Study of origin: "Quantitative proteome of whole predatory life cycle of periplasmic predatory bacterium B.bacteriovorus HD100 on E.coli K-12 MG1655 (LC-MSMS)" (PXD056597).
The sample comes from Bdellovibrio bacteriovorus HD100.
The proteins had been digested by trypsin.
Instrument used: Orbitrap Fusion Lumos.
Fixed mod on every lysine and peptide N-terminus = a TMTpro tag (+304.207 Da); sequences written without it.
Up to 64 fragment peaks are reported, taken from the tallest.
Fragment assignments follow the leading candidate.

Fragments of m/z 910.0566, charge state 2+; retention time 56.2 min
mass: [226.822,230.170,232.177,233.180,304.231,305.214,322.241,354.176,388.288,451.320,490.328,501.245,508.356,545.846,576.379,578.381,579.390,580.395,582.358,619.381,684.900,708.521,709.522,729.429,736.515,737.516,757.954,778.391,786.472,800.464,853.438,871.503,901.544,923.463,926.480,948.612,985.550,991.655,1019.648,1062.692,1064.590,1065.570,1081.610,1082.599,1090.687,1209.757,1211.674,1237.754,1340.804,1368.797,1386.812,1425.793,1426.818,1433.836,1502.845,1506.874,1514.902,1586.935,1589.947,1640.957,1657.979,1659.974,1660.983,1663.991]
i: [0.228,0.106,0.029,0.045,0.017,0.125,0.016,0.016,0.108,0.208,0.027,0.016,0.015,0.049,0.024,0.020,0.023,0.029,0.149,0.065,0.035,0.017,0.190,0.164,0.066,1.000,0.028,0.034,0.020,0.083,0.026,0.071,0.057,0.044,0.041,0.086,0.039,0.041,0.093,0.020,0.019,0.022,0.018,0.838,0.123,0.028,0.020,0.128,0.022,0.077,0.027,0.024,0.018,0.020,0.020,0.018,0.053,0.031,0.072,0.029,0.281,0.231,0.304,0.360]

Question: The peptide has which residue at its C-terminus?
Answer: K (lysine).

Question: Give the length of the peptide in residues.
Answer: 8 amino acid residues.

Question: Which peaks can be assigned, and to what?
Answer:
451.320 y1
582.358 y2
729.429 y3
800.464 y4
871.503 y5
985.550 y6
1082.599 y7
737.516 b1
948.612 b3
1019.648 b4
1090.687 b5
545.846 b5 2+
1237.754 b6
619.381 b6 2+
1368.797 b7
684.900 b7 2+
1065.570 y7-NH3
709.522 a1
991.655 a4
1062.692 a5
1209.757 a6
1340.804 a7
901.544 p-NH3 2+
354.176 PNAA internal
501.245 PNAAF internal
305.214 cleaved tag

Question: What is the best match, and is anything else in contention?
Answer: KPNAAFMK
How sure: 99%

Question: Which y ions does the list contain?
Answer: y1, y2, y3, y4, y5, y6 and y7.

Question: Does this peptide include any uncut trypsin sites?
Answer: No.

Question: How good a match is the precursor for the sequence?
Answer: From the calculated m/z, 910.0576, an error of -1.2 ppm follows.